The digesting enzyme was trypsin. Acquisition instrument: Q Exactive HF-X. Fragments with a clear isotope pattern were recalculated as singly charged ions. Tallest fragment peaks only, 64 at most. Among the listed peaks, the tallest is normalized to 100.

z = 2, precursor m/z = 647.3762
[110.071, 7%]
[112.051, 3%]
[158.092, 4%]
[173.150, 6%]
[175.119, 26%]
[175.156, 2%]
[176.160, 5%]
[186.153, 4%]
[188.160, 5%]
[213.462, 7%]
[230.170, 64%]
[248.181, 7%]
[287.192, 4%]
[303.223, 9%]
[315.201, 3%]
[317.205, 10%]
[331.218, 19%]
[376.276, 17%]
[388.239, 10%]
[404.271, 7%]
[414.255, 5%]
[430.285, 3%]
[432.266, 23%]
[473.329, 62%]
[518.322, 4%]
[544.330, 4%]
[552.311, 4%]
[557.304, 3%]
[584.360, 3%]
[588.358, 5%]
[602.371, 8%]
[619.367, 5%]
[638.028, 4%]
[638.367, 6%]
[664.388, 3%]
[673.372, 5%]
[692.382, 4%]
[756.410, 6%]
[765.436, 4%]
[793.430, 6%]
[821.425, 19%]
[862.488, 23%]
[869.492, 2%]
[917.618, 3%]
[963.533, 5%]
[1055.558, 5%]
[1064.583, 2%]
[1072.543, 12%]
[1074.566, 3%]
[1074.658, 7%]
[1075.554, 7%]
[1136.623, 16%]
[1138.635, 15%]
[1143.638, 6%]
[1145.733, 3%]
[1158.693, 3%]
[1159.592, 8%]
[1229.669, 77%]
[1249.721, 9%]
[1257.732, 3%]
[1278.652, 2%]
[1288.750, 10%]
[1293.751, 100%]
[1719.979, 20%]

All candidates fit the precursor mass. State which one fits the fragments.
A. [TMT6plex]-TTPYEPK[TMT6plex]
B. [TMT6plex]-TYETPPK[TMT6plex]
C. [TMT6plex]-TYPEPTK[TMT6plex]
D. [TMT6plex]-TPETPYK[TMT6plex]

A

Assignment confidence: near certain
Peaks accounted for:
230.17	cleaved tag
303.22	a1
331.22	b1
376.28	y1
404.27	a2
414.26	b2-18
432.27	b2
473.33	y2
584.36	y3-18
602.37	y3
638.37	precursor-18^2
664.39	a4
692.38	b4
765.44	y4
793.43	a5
821.43	b5
862.49	y5
963.53	y6
1293.75	precursor